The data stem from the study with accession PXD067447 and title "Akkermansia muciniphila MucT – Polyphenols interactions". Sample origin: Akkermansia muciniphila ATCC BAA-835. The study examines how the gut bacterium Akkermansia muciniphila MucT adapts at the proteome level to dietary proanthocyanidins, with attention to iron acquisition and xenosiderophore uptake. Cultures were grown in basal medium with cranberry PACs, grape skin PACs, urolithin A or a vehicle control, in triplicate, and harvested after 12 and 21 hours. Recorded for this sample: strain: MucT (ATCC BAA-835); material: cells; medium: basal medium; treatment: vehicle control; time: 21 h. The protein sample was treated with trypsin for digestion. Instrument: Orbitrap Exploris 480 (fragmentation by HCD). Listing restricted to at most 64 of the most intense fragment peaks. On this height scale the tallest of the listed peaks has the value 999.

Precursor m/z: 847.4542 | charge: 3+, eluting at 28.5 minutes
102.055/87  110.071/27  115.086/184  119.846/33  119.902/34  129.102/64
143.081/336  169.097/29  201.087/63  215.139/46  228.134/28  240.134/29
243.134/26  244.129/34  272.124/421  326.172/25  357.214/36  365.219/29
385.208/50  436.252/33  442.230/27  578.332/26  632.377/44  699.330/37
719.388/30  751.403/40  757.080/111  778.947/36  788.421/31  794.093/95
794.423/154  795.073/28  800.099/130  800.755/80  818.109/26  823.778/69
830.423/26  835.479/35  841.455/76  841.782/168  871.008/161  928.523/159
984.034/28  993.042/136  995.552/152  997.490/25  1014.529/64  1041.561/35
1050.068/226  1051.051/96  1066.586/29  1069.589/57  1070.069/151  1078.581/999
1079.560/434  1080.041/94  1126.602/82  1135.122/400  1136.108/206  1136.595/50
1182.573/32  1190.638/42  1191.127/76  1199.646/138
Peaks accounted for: y13++ at 778.95; y15++ at 871.01; y16++ at 928.52; y17++ at 993.04; y18++ at 1050.07; y19++ at 1078.58; y20++ at 1135.12; y20+++ at 757.08; y21++ at 1199.65; y21+++ at 800.10; y22+++ at 823.78; b2 at 143.08; b3 at 272.12; b4 at 385.21; b5 at 442.23; y1-H2O at 129.10; y7-NH3++ at 436.25; y17-H2O++ at 984.03; y18-NH3++ at 1041.56; y19-NH3++ at 1070.07; y20-NH3++ at 1126.60; y21-H2O++ at 1190.64; y21-NH3++ at 1191.13; a2 at 115.09; a3 at 244.13; a4 at 357.21; precursor-H2O+++ at 841.46; precursor-NH3+++ at 841.78; AE internal at 201.09; EL-CO internal at 215.14; LN internal at 228.13; EL internal at 243.13; imm E at 102.06
Likeliest peptide: AAELGNEDALANVERVREKLNTK (90%)
Calculated mass: 2539.3354 Da | Precursor error: +2.1 ppm | Intensity explained: 69% | Bond coverage: 9 of 22 | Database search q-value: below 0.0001 | Source protein: Sel1 domain protein repeat-containing protein (Amuc_2163, B2UPU2)